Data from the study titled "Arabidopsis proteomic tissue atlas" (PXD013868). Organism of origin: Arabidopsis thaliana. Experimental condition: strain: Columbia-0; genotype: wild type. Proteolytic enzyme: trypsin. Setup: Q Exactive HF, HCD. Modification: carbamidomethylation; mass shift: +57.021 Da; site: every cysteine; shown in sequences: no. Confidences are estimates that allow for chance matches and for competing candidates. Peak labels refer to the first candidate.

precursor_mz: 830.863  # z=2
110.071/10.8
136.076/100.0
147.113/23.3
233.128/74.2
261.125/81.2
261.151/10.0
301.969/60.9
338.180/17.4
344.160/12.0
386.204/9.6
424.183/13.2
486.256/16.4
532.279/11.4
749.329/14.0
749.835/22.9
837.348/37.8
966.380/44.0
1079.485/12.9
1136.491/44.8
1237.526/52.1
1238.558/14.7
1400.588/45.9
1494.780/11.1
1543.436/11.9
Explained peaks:
147.113 → y1
837.348 → y7
966.380 → y8
1079.485 → y9
1136.491 → y10
1237.526 → y11
1400.588 → y12
749.329 → y13++
261.125 → b2
424.183 → b3
386.204 → y3-H2O
233.128 → a2
532.279 → int(PYTGI)
136.076 → Imm-Y
749.835 → y13++ M+1
What it could be:
  YPYTGIEGTCDQEK	99%
Molecular formula: C71H105N17O27S
Monoisotopic mass: 1659.7087 Da
Bond coverage: 8 of 13
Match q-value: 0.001
Peptide ends: one end was not made by the enzyme
Order taken from the database: G8-E13